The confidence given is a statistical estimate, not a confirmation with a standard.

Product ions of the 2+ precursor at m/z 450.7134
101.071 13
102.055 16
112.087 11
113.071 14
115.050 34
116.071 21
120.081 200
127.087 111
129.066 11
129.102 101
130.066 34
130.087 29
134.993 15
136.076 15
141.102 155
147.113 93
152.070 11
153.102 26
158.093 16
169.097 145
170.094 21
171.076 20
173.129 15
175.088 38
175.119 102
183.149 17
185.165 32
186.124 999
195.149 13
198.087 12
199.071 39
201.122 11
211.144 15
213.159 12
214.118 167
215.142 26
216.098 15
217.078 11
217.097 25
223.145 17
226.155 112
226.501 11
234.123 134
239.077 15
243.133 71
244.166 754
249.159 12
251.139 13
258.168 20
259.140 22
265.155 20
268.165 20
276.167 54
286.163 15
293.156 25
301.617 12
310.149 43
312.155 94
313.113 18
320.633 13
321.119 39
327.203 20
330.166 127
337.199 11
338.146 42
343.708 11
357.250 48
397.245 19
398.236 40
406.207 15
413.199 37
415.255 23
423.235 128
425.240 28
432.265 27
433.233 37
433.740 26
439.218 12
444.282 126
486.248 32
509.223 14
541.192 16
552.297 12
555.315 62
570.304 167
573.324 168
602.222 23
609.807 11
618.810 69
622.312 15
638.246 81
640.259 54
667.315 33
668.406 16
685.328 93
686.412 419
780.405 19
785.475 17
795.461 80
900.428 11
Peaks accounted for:
| m/z | ion |
|---|---|
| 120.081 | F immonium |
| 570.304 | y4 |
| 423.235 | y3 |
| 175.119 | y1 |
| 685.328 | y5 |
| 276.167 | y2 |
| 413.199 | y7-H2O(2+) |
| 115.050 | b2 |
| 667.315 | y5-H2O |
| 259.140 | y2-NH3 |
| 313.113 | b4-H2O |
| 158.093 | y1-NH3 |
| 406.207 | y3-NH3 |
| 216.098 | b3 |
| 198.087 | b3-H2O |
| 552.297 | y4-H2O |
| 112.087 | R-NH3 immonium |
| 900.428 | prec |
Potential peptides:
  GGTDFFTR (near certain, 99%)
Mass error: -1.6 ppm; Backbone bonds with an ion: 6 of 7; Protein match: Protein DIA2 (DIA2, Q08496); Position in protein: 333-340; Residues whose order the peaks leave open: none

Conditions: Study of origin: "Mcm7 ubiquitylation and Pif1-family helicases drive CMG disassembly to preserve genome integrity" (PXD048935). Species of origin: Saccharomyces cerevisiae. Recorded for this sample: strain: W303 background; material: cell extract immunoprecipitate; time: mid S-phase; extract: IgG immunoprecipitation, gel lane cut into 40 slices. Protein cleavage by trypsin. Analysis was carried out on Orbitrap Exploris 480.